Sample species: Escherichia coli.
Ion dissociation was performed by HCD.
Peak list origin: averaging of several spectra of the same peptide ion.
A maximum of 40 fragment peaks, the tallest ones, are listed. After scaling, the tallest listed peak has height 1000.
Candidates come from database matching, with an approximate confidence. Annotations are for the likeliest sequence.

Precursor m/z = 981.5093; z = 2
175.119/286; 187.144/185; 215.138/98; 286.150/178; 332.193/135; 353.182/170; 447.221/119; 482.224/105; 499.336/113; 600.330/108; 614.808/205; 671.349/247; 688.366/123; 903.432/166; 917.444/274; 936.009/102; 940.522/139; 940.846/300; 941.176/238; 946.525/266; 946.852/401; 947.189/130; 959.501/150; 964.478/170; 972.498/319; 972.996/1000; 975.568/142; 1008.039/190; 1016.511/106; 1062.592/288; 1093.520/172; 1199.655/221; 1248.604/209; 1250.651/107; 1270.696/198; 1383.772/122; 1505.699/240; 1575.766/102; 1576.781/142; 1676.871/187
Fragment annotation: y1+ = 175.119; b2+ = 286.150; precursor-H2O++ = 972.498; precursor-NH3++ = 972.996; y10+ = 1250.651; y14+ = 1676.871
Possible identities:
* REPVTEEEKLFVAVC(+57.02)R | 0.90
Mods: carbamidomethylation on C15
Formula: C85H140N24O27S
Order taken from the database: R1-E2, P3-E6, E7-C15